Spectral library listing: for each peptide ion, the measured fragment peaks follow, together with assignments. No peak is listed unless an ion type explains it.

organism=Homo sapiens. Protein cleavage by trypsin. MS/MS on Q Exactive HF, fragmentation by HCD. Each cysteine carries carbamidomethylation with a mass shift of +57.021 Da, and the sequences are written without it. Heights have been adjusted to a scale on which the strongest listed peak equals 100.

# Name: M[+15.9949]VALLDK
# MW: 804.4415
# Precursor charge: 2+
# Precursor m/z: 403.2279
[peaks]
  129.102 / 97% (y1-18)
  130.086 / 57% (y1-17)
  147.113 / 100% (y1)
  219.116 / 83% (a2)
  262.140 / 46% (y2)
  371.228 / 45% (precursor-64^2)
  375.223 / 35% (y3)
  488.307 / 40% (y4)
  559.344 / 52% (y5)
Chance of being right: 99%

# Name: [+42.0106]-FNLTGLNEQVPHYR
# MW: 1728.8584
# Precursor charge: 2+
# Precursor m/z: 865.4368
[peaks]
  120.081 / 32% (imm F)
  136.075 / 33% (imm Y)
  162.091 / 19% (a1)
  175.119 / 23% (y1)
  190.086 / 37% (b1)
  200.139 / 13% (NL-28 internal)
  228.134 / 17% (NL internal)
  304.129 / 81% (b2)
  338.181 / 9% (y2)
  389.218 / 14% (a3)
  417.213 / 29% (b3)
  475.241 / 6% (y3)
  500.249 / 12% (b4-18)
  518.260 / 13% (b4)
  555.266 / 10% (y4-17)
  557.271 / 28% (b5-18)
  572.293 / 100% (y4)
  671.361 / 14% (y5)
  799.420 / 15% (y6)
  928.459 / 16% (y7)
  1042.503 / 42% (y8)
  1059.516 / 18% (b9)
  1155.587 / 12% (y9)
  1212.610 / 53% (y10)
  1296.636 / 7% (y11-17)
  1313.659 / 47% (y11)
Chance of being right: 90%